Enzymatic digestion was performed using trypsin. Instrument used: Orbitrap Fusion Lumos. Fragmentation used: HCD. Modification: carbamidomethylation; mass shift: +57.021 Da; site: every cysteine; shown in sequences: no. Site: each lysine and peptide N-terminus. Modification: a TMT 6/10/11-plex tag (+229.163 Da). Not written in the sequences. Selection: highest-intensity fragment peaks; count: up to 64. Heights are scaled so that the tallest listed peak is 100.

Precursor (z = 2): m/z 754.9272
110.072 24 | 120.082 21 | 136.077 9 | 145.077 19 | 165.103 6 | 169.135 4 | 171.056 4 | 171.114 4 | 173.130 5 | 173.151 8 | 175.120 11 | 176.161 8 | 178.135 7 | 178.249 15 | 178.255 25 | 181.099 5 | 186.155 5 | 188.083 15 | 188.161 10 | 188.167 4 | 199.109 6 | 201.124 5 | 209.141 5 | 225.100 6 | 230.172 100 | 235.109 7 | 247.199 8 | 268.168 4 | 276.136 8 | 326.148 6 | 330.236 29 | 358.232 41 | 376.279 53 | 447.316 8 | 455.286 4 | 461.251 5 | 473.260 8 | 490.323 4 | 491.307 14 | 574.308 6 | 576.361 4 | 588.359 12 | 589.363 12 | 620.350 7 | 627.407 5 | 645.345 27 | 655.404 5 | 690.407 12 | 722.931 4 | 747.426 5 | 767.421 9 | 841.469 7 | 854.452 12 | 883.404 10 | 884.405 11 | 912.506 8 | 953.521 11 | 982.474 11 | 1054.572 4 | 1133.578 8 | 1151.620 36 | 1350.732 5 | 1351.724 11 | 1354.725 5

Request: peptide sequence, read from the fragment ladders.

The neutral mass of the precursor (m/z 754.9272, 2+) is 1507.840 Da.

The y series is read from the C-terminus and starts from water plus a proton (19.018):
y1 376.279: +357.261 = K(+229.16)
y2 491.307: +115.028 = D
y3 620.350: +129.043 = E
y4 767.421: +147.071 = F
y5 854.452: +87.031 = S
y6 953.521: +99.069 = V
y7 1054.572: +101.051 = T
y8 1151.620: +97.048 = P
From: last y ion; to: whole peptide (MH+); difference: 357.23 = Q with the terminal +229.16

b series | from N-terminus | start H+ (1.007):
b1 358.232: +357.225 = Q with the terminal +229.16
b2 455.286: +97.054 = P
b4 655.404: +200.118 = a gap consistent with L/I + S, or T + V
b(n) 1133.578: +478.174 = a gap, not read here
Subtracting water and the last b ion from MH+: 357.26 = K(+229.16)

Matched to QPTVSFEDK, 1507.829 Da calc.

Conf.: confident
Fragment matches: 376.279 = y(1), 491.307 = y(2), 620.350 = y(3), 767.421 = y(4), 854.452 = y(5), 953.521 = y(6), 1054.572 = y(7), 1151.620 = y(8), 358.232 = b(1), 455.286 = b(2), 655.404 = b(4), 1133.578 = b(8), 330.236 = a(1), 627.407 = a(4), 120.082 = imm(F), 230.172 = whole tag